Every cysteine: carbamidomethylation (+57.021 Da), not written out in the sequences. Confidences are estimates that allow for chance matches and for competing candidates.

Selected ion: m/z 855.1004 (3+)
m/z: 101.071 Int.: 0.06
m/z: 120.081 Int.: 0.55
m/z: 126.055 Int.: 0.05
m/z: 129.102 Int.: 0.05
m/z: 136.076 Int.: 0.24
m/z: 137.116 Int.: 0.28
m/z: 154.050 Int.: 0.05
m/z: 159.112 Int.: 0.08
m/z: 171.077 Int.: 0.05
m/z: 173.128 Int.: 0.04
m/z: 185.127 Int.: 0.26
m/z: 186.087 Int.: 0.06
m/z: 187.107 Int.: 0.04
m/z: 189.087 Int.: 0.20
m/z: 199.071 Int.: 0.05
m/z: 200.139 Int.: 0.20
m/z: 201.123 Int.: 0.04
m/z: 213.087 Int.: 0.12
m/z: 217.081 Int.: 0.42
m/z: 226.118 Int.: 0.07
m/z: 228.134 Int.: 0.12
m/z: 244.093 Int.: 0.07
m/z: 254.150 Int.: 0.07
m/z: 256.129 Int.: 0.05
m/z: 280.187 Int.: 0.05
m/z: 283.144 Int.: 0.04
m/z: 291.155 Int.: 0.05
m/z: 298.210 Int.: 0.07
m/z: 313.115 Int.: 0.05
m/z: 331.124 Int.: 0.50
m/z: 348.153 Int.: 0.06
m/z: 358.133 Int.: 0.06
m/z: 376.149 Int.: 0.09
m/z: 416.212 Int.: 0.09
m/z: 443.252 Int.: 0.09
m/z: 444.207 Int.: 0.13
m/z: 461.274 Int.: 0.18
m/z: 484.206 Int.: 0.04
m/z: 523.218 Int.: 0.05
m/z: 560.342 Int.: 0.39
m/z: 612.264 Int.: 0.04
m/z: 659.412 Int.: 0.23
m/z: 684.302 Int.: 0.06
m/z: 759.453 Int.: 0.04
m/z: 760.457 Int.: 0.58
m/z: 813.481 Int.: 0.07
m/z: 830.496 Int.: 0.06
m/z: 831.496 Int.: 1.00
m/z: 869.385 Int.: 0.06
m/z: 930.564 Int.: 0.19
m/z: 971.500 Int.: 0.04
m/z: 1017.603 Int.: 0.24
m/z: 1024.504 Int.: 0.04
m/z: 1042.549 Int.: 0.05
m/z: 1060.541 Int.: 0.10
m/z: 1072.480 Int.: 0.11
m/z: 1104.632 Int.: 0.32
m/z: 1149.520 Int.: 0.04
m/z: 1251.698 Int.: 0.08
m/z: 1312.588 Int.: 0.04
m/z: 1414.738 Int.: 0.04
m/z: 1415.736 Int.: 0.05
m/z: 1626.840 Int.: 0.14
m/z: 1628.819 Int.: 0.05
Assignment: SENLGQGDK[Label:13C(6)15N(2)]PDYFSSVATVVYLR[Label:13C(6)15N(4)] - 0.99
PTMs: a heavy SILAC label on K9 and a heavy SILAC label on R23; Calculated mass: 2562.2721 Da; Error: +2.8 ppm; Species: Homo sapiens; Measured neutral mass: 2562.279 Da
Assignments: 101.071 [imm Q], 120.081 [imm F], 136.076 [imm Y], 159.112 [int SV-CO], 173.128 [int TV-CO], 185.127 [y1], 186.087 [int GQ], 187.107 [int SV], 189.087 [a2], 199.071 [b2-H2O], 200.139 [int NL-CO], 201.123 [int TV], 213.087 [int PD], 217.081 [b2], 228.134 [int NL], 244.093 [int EN], 298.210 [y2], 313.115 [b3-H2O], 331.124 [b3], 358.133 [int GQGD], 376.149 [int PDY], 416.212 [a4], 444.207 [b4], 461.274 [y3], 484.206 [b5-NH3], 523.218 [int PDYF], 560.342 [y4], 612.264 [b6-NH3], 659.412 [y5], 760.457 [y6], 813.481 [y7-H2O], 831.496 [y7], 930.564 [y8], 1017.603 [y9], 1060.541 [y19 2+], 1104.632 [y10], 1149.520 [b11], 1251.698 [y11], 1312.588 [b12], 1626.840 [y14]

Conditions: The sample material stems from Homo sapiens. Digestion: trypsin. Note that the data were acquired on Q Exactive with HCD fragmentation.